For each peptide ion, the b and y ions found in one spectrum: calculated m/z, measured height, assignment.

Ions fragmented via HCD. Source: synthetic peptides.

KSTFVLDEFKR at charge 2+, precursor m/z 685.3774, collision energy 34
175.119 76 y1
216.134 19 b2
303.214 7 y2
317.182 6 b3
404.222 3 y6++
450.282 21 y3
453.756 4 y7++
464.250 4 b4
527.290 4 y8++
563.319 12 b5
577.814 6 y9++
579.325 55 y4
621.330 10 y10++
694.352 42 y5
791.430 6 b7
807.436 100 y6
906.504 66 y7
1053.573 51 y8
1154.620 45 y9
1241.652 66 y10

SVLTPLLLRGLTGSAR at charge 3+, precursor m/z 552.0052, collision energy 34
175.119 3 y1
187.108 20 b2
300.192 5 b3
401.239 3 b4
465.778 2 y9++
491.257 1 y5
522.320 7 y10++
578.862 7 y11++
627.388 85 y12++
661.363 3 y7
677.912 43 y13++
734.454 100 y14++

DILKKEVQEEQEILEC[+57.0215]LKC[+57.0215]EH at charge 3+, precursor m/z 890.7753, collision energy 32
156.077 100 y1
229.118 62 b2
285.119 8 y2
342.202 21 b3
423.683 12 y6++
445.150 44 y3
488.205 9 y7++
544.747 23 y8++
573.245 36 y4
598.392 14 b5
601.289 19 y9++
606.827 19 b10++
665.810 5 y10++
670.856 23 b11++
686.329 21 y5
727.435 14 b6
735.378 66 b12++
791.920 24 b13++
826.503 17 b7
846.360 43 y6
848.462 11 b14++
858.882 7 y13++
912.983 13 b15++
922.911 5 y14++
954.562 12 b8
972.445 10 y15++
975.402 54 y7
1036.967 17 y16++
1088.486 67 y8
1101.014 32 y17++
1165.062 11 y18++
1201.570 21 y9
1212.647 13 b10
1258.125 8 b20++
1330.613 9 y10

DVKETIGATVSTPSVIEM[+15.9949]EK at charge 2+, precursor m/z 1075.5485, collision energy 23
472.240 9 b4
552.233 37 y4
573.288 15 b5
686.372 63 b6
814.430 42 b8
915.478 29 b9
948.471 80 y8
968.501 32 y18++
1014.547 56 b10
1018.035 45 y19++
1049.518 39 y9
1101.579 10 b11
1136.550 100 y10
1202.626 39 b12
1235.619 35 y11
1336.667 51 y12
1464.725 79 y14
1485.780 10 b15

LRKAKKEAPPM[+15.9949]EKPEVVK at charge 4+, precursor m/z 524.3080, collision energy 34
147.113 100 y1
173.128 6 y3++
246.181 27 y2
270.192 6 b2
286.176 12 y5++
299.213 30 b5++
341.554 30 b9+++
345.250 15 y3
350.224 6 y6++
363.261 70 b6++
373.905 24 b10+++
390.546 6 y10+++
398.287 6 b3
422.917 6 b11+++
427.782 27 b7++
463.301 67 b8++
465.931 3 b12+++
469.325 6 b4
474.292 6 y4
499.938 15 y13+++
508.629 9 b13+++
511.827 36 b9++
536.789 12 y9++
560.353 6 b10++
571.345 97 y5
583.994 30 b15+++
585.315 79 y10++
597.419 58 b5
617.017 64 b16+++
620.834 15 y11++
633.871 18 b11++
650.040 24 b17+++
685.355 12 y12++
698.392 33 b12++
749.403 9 y13++
762.440 9 b13++
828.483 9 y7
854.557 6 b7
925.022 6 b16++
925.594 18 b8
1072.571 9 y9

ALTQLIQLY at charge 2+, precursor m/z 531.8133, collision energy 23
182.081 100 y1
185.128 9 b2
286.176 4 b3
295.165 55 y2
414.235 4 b4
423.224 41 y3
527.319 33 b5
536.308 14 y4
640.403 46 b6
768.461 61 b7
881.545 52 b8